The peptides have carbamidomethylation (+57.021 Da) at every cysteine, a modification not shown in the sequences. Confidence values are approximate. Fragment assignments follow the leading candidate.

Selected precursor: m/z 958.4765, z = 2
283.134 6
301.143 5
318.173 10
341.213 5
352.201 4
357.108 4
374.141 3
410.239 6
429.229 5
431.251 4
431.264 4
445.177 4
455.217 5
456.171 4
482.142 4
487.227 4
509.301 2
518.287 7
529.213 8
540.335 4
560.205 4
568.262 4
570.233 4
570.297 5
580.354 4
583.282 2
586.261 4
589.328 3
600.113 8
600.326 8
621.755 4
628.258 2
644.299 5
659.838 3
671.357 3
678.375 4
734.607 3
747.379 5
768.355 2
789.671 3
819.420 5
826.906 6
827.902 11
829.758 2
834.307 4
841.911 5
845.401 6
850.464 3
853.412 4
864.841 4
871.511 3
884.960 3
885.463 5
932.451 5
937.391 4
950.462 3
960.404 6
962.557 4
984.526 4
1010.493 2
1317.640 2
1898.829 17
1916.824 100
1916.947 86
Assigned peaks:
y3 318.17
y4 431.26
y5 518.29
y6 589.33
y9 932.45
y16^2 845.40
b3 341.21
b5 600.33
b6 671.36
b8 885.46
b9 984.53
b5-NH3 583.28
Possible identities:
1. LINCVADVVNNDASINGK (0.90)
Molecular formula: C79H134N24O29S
Theoretical neutral mass: 1914.9469 Da
Bonds covered: 10 of 17
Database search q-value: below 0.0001
Observed mass: 1914.938 Da
Residues the ladder does not order: C4-V5, D7-V8, N10-D12, N16-K18

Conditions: The protease here was trypsin.